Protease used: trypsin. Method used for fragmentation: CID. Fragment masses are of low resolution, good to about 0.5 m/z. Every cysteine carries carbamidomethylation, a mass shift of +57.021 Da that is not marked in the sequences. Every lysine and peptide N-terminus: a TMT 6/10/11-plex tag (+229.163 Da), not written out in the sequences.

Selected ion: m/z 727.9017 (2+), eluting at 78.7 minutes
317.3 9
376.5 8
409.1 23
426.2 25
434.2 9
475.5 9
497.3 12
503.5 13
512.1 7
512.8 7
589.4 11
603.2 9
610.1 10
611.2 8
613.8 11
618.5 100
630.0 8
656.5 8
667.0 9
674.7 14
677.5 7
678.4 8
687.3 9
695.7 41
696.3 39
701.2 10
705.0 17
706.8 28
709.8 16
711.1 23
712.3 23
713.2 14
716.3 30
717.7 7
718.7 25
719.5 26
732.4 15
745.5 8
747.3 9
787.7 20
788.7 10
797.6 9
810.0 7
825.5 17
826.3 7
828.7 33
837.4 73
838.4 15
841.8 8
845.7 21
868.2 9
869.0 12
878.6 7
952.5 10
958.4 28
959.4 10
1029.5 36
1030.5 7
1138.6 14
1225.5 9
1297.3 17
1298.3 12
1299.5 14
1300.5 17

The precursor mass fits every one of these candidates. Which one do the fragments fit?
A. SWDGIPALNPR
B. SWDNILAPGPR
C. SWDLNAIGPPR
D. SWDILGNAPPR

B
b and y ions matched to peaks: 8 for A, 13 for B, 10 for C and 7 for D.

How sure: 99%
Fragment ions:
618.5 → b(3)+
837.4 → y(8)+
1029.5 → b(7)+
958.4 → b(6)+
426.2 → y(4)+
838.4 → y(8)+ iso1
732.4 → b(4)+
1138.6 → y(10)+
503.5 → b(2)+
497.3 → y(5)+
959.4 → b(6)+ iso1
952.5 → y(9)+
317.3 → b(1)+
475.5 → a(2)+
1030.5 → b(7)+ iso1